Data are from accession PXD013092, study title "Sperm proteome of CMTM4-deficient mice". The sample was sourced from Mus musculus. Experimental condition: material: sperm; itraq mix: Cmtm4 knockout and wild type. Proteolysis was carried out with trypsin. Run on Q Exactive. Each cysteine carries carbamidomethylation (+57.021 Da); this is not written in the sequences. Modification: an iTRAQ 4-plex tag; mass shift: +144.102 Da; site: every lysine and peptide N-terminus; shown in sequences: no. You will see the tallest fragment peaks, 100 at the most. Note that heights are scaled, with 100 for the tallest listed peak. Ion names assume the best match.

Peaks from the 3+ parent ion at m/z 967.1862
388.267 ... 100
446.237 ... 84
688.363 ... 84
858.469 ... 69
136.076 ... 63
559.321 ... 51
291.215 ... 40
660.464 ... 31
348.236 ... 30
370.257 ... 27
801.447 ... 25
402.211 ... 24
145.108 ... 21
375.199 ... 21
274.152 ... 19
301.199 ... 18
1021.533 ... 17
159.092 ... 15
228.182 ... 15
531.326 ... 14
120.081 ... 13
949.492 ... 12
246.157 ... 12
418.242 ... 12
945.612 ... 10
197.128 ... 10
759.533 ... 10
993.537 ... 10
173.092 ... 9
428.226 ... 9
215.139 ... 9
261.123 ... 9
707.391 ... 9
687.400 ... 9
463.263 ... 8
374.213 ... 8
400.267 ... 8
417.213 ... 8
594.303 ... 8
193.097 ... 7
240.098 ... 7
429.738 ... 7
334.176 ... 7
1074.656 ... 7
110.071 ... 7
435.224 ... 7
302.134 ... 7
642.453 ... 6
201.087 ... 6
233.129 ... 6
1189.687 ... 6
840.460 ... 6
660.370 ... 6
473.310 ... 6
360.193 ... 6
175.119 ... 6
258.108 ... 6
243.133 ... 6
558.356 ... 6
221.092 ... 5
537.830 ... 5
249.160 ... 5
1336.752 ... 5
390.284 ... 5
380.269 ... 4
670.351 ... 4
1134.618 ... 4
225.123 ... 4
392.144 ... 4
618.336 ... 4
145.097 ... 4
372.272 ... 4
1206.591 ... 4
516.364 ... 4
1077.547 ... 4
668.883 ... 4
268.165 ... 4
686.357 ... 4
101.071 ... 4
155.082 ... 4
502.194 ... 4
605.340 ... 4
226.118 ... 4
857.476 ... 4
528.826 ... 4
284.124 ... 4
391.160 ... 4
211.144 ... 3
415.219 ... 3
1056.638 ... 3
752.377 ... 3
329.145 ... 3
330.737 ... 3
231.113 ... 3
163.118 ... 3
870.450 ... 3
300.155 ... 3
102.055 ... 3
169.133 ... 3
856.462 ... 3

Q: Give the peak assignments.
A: imm(Q) 101.07 | imm(E) 102.06 | imm(F) 120.08 | imm(Y) 136.08 | int(TA-28) 145.10 | cleaved tag 145.11 | int(TA-18) 155.08 | imm(W) 159.09 | int(TA) 173.09 | int(GY-28) 193.10 | int(LT-18) 197.13 | int(AE) 201.09 | int(LT) 215.14 | int(GY) 221.09 | int(IE-18) 225.12 | int(EQ-18) 240.10 | int(IE) 243.13 | a1 246.16 | int(EQ) 258.11 | b1 274.15 | int(TAE-18) 284.12 | y1 291.22 | int(ELG) 300.16 | int(TAE) 302.13 | int(AEQ) 329.15 | y3^2+ 330.74 | int(LGY) 334.18 | y2-18 370.26 | int(VK) 372.27 | b2 375.20 | y4^2+ 380.27 | y2 388.27 | int(QFD) 391.16 | int(FDE) 392.14 | int(TAIE) 415.22 | a3 418.24 | b3-18 428.23 | int(GYLT) 435.22 | b3 446.24 | y5^2+ 473.31 | y6-18^2+ 528.83 | a4 531.33 | y6^2+ 537.83 | int(WVK) 558.36 | b4 559.32 | y3-18 642.45 | y8-17^2+ 660.37 | y3 660.46 | y8^2+ 668.88 | b5-18 670.35 | b5 688.36 | y4 759.53 | b6 801.45 | b7-18 840.46 | b7 858.47 | y5 945.61 | a8 993.54 | b8 1021.53 | y6-18 1056.64 | y6 1074.66 | b9 1134.62 | y7 1189.69 | y8 1336.75

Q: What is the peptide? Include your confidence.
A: ETAIELGYLTAEQFDEWVKPK
Match confidence: firm